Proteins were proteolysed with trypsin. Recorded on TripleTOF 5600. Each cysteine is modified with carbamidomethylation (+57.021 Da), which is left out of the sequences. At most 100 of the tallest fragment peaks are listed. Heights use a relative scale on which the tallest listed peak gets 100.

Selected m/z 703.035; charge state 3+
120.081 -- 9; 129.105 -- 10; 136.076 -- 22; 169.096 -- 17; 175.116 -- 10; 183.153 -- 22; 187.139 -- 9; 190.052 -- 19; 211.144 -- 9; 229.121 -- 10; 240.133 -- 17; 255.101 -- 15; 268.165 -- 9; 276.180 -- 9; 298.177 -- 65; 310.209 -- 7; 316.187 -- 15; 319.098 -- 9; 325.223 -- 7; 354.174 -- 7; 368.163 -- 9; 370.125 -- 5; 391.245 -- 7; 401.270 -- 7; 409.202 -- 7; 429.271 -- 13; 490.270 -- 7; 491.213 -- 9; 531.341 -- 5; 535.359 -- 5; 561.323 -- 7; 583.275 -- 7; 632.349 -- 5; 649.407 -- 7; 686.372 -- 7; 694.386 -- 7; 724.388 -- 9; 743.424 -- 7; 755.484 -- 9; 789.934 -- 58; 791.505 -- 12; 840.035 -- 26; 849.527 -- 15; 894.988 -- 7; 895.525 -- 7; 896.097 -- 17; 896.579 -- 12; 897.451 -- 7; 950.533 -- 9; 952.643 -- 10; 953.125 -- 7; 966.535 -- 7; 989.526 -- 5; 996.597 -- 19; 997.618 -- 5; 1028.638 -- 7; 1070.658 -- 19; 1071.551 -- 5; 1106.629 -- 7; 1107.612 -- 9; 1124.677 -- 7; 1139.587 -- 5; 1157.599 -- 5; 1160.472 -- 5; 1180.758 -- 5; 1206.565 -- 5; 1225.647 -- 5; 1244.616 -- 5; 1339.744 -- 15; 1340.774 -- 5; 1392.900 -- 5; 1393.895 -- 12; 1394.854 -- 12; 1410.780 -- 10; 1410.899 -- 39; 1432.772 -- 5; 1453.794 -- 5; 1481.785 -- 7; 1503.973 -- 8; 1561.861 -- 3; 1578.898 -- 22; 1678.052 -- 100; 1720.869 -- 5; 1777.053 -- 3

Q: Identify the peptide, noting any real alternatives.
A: [Acetyl]-M[Oxidation]EPLPAANTQFSLNLFKK, 0.99

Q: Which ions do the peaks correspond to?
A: 789.93 [y14^2], 996.60 [y8], 190.05 [b1], 240.13 [int. PAA], 849.53 [y7], 255.10 [b2-CH4SO], 1339.74 [y11], 1410.78 [y12], 120.08 [immonium F], 319.10 [b2], 950.53 [y17-H2O^2], 1107.61 [y9-NH3], 1481.79 [y13], 894.99 [y16^2], 649.41 [y5], 1106.63 [y9-H2O], 535.36 [y4], 1561.86 [y14-NH3]

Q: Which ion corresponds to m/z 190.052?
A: m/z 190.052 corresponds to b1, i.e. the first residue (M), charge 1+.

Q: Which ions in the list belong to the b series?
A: b1 and b2.